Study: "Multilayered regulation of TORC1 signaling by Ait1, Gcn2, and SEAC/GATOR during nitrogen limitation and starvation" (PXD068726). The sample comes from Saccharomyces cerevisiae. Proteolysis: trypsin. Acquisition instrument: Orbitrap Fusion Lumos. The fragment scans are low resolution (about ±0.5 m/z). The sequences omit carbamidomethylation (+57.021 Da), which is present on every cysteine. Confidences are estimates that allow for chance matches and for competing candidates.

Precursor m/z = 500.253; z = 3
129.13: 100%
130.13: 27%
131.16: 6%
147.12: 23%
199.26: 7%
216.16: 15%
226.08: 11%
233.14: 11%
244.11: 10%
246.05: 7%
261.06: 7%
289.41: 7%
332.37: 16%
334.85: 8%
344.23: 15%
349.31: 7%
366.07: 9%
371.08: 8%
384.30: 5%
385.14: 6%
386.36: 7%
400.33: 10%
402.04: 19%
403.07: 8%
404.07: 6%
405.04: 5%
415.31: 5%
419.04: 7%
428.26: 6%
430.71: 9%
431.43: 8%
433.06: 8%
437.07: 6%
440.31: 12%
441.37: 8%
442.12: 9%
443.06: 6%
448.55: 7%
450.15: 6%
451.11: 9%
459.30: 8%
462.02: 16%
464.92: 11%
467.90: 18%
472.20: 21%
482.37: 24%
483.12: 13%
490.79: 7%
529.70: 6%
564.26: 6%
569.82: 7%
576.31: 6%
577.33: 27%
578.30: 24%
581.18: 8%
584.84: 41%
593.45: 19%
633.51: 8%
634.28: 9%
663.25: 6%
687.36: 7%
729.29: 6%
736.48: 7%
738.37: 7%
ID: SKQDAS[Phospho]PKPYAVK (prob. 99%)
Modifications: phosphorylation on S6 | Formula: C63H104N17O23P | Matched intensity: 35% | Neutral mass: 1497.737 Da | Residues whose order the peaks leave open: S1-K2, A5-S6, P7-K8, P9-A11
Assigned peaks:
129.13: 100% y1-H2O
130.13: 27% unknown
131.16: 6% unknown
147.12: 23% y1
199.26: 7% unknown
216.16: 15% b2
226.08: 11% unknown
233.14: 11% unknown
244.11: 10% unknown
246.05: 7% y2
261.06: 7% unknown
289.41: 7% unknown
332.37: 16% unknown
334.85: 8% unknown
344.23: 15% b3
349.31: 7% unknown
366.07: 9% unknown
371.08: 8% unknown
384.30: 5% unknown
385.14: 6% unknown
386.36: 7% unknown
400.33: 10% unknown
402.04: 19% y7²⁺
403.07: 8% unknown
404.07: 6% unknown
405.04: 5% unknown
415.31: 5% unknown
419.04: 7% unknown
428.26: 6% unknown
430.71: 9% unknown
431.43: 8% unknown
433.06: 8% unknown
437.07: 6% unknown
440.31: 12% unknown
441.37: 8% unknown
442.12: 9% b4-NH3
443.06: 6% unknown
448.55: 7% unknown
450.15: 6% unknown
451.11: 9% unknown
459.30: 8% b4
462.02: 16% b8²⁺
464.92: 11% unknown
467.90: 18% precursor-H3PO4³⁺
472.20: 21% unknown
482.37: 24% unknown
483.12: 13% unknown
490.79: 7% unknown
529.70: 6% unknown
564.26: 6% unknown
569.82: 7% unknown
576.31: 6% unknown
577.33: 27% y5
578.30: 24% unknown
581.18: 8% unknown
584.84: 41% unknown
593.45: 19% y11-H3PO4²⁺
633.51: 8% unknown
634.28: 9% unknown
663.25: 6% unknown
687.36: 7% unknown
729.29: 6% unknown
736.48: 7% unknown
738.37: 7% unknown